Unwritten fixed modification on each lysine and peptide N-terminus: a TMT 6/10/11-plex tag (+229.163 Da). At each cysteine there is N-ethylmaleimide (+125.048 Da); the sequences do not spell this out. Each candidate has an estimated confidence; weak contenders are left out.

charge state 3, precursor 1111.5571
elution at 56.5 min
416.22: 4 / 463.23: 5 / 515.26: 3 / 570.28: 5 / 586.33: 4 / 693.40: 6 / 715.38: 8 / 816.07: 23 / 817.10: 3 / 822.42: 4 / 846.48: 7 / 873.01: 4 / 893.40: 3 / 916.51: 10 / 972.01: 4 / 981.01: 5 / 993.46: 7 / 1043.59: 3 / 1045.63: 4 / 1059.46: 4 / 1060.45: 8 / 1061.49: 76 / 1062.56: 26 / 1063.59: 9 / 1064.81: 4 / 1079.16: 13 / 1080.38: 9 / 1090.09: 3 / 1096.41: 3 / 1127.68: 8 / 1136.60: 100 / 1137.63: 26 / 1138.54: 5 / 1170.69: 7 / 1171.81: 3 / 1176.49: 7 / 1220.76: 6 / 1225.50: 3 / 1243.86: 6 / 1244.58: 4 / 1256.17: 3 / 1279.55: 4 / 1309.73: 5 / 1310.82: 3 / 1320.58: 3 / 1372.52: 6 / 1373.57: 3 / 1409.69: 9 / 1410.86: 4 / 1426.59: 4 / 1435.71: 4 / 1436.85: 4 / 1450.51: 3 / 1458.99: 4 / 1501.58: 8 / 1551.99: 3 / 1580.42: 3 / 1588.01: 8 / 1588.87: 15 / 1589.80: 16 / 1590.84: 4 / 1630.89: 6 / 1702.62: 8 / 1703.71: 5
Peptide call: GEVAEMFSYEESNPKDPAAETESK
ID confidence: 0.99
Next best: nothing close
Modifications: only the fixed ones
Molecular formula: C136[13C]12H229N30[15N]3O51S
Precursor error: +3.6 ppm
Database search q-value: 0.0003
Taxon: Mus musculus
Precursor neutral mass: 3331.649 Da
Ions assigned:
| m/z | ion |
|---|---|
| 416.22 | b2 |
| 463.23 | y2 |
| 515.26 | b3 |
| 586.33 | b4 |
| 693.40 | y4 |
| 715.38 | b5 |
| 816.07 | y11(2+) |
| 822.42 | y5 |
| 846.48 | b6 |
| 873.01 | y12(2+) |
| 893.40 | y6 |
| 916.51 | y13(2+) or y20(3+) |
| 981.01 | y14(2+) |
| 993.46 | b7 |
| 1043.59 | y8-H2O |
| 1045.63 | y15(2+) |
| 1061.49 | y8 |
| 1062.56 | y8 iso1 |
| 1079.16 | b15(2+) |
| 1136.60 | b16(2+) |
| 1170.69 | y17(2+) |
| 1220.76 | b18(2+) |
| 1225.50 | b9-H2O |
| 1256.17 | b19(2+) |
| 1309.73 | y19(2+) |
| 1320.58 | b20(2+) |
| 1372.52 | b10 |
| 1373.57 | b10 iso1 |
| 1409.69 | y21(2+) |
| 1435.71 | b22(2+) |
| 1501.58 | b11 |
| 1588.87 | b12 |
| 1589.80 | b12 iso1 |
| 1630.89 | y11 |
| 1702.62 | b13 |
| 1703.71 | b13 iso1 |

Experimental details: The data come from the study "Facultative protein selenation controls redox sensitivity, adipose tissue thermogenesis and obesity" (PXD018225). Species: Mus musculus. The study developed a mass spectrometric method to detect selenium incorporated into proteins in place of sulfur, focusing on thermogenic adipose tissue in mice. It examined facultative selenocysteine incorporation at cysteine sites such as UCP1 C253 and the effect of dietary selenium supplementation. Cleavage enzyme: trypsin. Acquired on LTQ Orbitrap Velos with CID. Fragment tolerance: 0.5 m/z.